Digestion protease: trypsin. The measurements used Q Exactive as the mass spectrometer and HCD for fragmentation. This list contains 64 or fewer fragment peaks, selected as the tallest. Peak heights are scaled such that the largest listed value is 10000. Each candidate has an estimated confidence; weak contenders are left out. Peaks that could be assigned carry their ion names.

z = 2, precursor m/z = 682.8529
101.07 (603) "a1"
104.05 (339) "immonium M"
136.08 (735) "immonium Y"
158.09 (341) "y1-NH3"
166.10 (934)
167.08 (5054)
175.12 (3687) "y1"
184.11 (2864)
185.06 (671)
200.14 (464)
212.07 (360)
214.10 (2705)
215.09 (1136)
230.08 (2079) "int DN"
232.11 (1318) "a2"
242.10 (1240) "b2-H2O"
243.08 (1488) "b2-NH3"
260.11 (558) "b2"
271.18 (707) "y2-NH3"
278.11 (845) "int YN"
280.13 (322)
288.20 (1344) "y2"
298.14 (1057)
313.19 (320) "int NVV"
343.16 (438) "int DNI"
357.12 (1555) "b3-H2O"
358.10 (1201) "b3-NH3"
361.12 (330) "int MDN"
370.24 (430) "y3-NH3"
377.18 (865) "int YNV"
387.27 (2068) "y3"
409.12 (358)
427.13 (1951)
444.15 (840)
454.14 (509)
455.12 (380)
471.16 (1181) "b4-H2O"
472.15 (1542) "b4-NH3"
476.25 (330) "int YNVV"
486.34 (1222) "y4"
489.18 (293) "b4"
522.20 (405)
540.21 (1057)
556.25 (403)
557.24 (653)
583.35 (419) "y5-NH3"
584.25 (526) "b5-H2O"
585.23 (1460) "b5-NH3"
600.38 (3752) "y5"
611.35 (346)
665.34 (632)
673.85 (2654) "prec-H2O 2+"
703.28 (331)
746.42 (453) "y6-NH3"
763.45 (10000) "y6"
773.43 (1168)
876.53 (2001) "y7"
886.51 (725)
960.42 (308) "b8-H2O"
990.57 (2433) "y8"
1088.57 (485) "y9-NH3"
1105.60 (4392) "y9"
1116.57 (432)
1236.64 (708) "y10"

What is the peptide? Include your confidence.
QMDNIYNVVIR, 0.99

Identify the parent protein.
Larval serum protein 2 (Lsp2, Q24388), residues 192 to 202.

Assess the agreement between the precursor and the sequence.
The mass error is -0.4 ppm, as the calculated m/z is 682.8532.